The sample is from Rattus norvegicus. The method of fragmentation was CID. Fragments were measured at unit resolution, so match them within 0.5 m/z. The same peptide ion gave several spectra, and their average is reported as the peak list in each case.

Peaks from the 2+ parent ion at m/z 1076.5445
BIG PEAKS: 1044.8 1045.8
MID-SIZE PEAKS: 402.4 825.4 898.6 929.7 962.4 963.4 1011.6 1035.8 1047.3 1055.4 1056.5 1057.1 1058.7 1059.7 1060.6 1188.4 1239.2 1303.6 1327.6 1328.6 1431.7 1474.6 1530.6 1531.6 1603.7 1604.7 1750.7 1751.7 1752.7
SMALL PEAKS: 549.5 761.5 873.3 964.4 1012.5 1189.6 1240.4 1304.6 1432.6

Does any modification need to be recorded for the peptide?
Yes. Modification entry: oxidation on M14.

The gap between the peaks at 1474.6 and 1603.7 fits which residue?
The spacing comes out at 129.1. That corresponds to glutamate (E), residue mass 129.0.

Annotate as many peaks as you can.
825.4: y7, 929.7: y16++, 962.4: y8, 963.4: y8 13C, 1188.4: y10, 1189.6: y10 13C, 1303.6: y11, 1304.6: y11 13C, 1327.6: b11, 1328.6: b11 13C, 1431.7: y12, 1432.6: y12 13C, 1474.6: b12, 1530.6: y13, 1531.6: y13 13C, 1603.7: b13, 1604.7: b13 13C, 1750.7: b14, 1751.7: b14 13C

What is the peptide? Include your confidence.
YMLTIVQDILHFEM[Oxidation]PASK - firm

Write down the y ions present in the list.
y7, y8, y10, y11, y12, y13 and y16.

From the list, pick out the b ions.
b11, b12, b13 and b14.

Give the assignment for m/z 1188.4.
Assignment for m/z 1188.4: y10, i.e. the last 10 residues (ILHFEMPASK), charge 1+.

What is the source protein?
Microsomal triglyceride transfer protein large subunit (Mttp, D4A1W8), residues 574 to 591.